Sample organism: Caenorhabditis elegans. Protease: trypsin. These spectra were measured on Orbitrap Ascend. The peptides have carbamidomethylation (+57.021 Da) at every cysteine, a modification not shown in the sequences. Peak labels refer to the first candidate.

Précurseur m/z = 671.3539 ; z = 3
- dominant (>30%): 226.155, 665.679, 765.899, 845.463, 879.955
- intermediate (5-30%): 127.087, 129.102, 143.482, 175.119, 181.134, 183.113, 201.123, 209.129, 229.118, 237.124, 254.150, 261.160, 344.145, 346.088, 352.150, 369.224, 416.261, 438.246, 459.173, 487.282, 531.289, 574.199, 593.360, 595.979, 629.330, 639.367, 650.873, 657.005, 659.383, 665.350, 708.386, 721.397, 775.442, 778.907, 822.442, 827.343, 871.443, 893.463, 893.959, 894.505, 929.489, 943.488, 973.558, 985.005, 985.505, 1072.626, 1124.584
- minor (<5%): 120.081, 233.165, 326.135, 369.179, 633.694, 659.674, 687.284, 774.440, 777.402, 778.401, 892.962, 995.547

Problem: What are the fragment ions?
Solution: 879.955 = y14++, 665.679 = precursor-NH3+++, 765.899 = y12++, 226.155 = a2+, 845.463 = y6+, 822.442 = y13++, 708.386 = y11++, 254.150 = b2+, 973.558 = y7+, 416.261 = y3+, 127.087 = a1+, 659.383 = y5+, 531.289 = y4+, 201.123 = internal-DL-CO, 1072.626 = y8+, 650.873 = y10++, 665.350 = precursor-H2O+++, 175.119 = y1+, 487.282 = y7++, 593.360 = y9++, 344.145 = internal-DLD, 352.150 = b3-NH3+, 459.173 = internal-DLDD, 827.343 = b7+, 871.443 = y14-NH3++, 929.489 = y15++, 346.088 = internal-DDD, 229.118 = internal-DL, 237.124 = b2-NH3+, 369.179 = b3+

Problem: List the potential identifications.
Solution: [Delta:H(2)C(2)]-QVDLDDDIVKWKDIQR (85%); alternatively another sequence or form (15%)

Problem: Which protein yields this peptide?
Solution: Condensin complex subunit 1 (dpy-28, Q9U2M1), residues 190 to 205.

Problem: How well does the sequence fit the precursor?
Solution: Error in ppm: +1.2 (calculated m/z 671.3531).